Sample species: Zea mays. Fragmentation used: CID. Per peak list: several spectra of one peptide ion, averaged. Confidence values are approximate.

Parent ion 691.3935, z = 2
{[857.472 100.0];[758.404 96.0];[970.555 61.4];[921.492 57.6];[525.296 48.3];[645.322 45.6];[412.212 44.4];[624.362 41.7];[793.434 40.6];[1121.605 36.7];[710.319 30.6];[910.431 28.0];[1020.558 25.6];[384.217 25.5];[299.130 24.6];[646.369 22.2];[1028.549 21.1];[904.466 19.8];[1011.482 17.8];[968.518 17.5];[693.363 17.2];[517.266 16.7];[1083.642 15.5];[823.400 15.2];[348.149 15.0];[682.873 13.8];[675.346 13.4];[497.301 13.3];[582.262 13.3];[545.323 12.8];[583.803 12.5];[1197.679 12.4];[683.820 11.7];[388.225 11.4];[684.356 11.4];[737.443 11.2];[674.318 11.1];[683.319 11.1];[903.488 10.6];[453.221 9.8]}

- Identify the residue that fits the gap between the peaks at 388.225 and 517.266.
  The residue matching the gap of 129.041 is glutamate (E), residue mass 129.043.

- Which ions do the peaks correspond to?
  388.225 y4
517.266 y5
645.322 y6
758.404 y7
857.472 y8
970.555 y9
1083.642 y10
1197.679 y11
299.130 b3
412.212 b4
525.296 b5
624.362 b6
737.443 b7
384.217 a4
497.301 a5
682.873 precursor-NH3²⁺

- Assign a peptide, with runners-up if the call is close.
  PSNLLVIQEGVGR
Chance of being right: 0.99

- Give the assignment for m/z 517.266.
  mz=517.266; ion=y5; description=the last 5 residues (EGVGR), charge 1+

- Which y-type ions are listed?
  y4, y5, y6, y7, y8, y9, y10 and y11.